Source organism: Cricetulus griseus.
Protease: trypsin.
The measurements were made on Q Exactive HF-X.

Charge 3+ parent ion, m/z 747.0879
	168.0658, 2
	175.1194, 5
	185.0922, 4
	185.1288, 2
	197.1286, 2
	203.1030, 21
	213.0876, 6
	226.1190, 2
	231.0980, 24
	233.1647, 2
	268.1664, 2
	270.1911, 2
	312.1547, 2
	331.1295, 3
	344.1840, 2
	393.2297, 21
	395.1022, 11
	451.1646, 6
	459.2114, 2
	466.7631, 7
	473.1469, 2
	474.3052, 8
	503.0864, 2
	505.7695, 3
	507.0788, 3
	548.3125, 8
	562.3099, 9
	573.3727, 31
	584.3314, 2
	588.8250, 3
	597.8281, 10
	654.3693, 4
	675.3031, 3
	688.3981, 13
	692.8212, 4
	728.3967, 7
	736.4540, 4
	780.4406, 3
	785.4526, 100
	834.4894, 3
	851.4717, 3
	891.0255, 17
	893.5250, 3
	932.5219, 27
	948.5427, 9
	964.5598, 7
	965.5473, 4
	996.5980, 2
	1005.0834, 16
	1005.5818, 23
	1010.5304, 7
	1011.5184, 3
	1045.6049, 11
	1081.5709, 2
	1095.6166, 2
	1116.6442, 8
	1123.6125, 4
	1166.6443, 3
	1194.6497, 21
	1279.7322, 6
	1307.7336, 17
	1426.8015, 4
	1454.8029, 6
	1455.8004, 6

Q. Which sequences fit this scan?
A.
- TELDLRPQGLALFPN(+0.98)VSVIR (99%)

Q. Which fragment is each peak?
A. 785.4526 -> y7; 573.3727 -> y5; 932.5219 -> y8; 231.0980 -> b2; 1005.5818 -> y18^2+i; 393.2297 -> y7^2; 1194.6497 -> b11; 203.1030 -> a2; 1307.7336 -> b12; 891.0255 -> y16^2; 1005.0834 -> y18^2; 688.3981 -> y6; 1045.6049 -> y9; 597.8281 -> b11^2; 948.5427 -> y17^2; 562.3099 -> b10^2; 1116.6442 -> y10; 474.3052 -> y4; 1010.5304 -> b9; 728.3967 -> b6; 466.7631 -> y8^2; 213.0876 -> b2-H2O; 1455.8004 -> b13+i; 1279.7322 -> a12; 1454.8029 -> b13; 175.1194 -> y1; 654.3693 -> b12^2; 1426.8015 -> a13; 1123.6125 -> b10; 505.7695 -> b9^2; 834.4894 -> y15^2; 588.8250 -> b11-H2O^2; 312.1547 -> int PN(+0.98)V; 459.2114 -> b4; 344.1840 -> b3; 226.1190 -> int PQ; 185.1288 -> int LA; 270.1911 -> y2-H2O; 1095.6166 -> a10

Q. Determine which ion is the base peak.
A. m/z 785.4526 = y7; the last 7 residues (PNVSVIR), charge 1+.

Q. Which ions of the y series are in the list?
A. y1, y4, y5, y6, y7, y8, y9, y10, y15, y16, y17 and y18.

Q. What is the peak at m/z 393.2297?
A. That peak, m/z 393.2297, is y7^2: the last 7 residues (PNVSVIR), charge 2+.

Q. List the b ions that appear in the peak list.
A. b2, b3, b4, b6, b9, b10, b11, b12 and b13.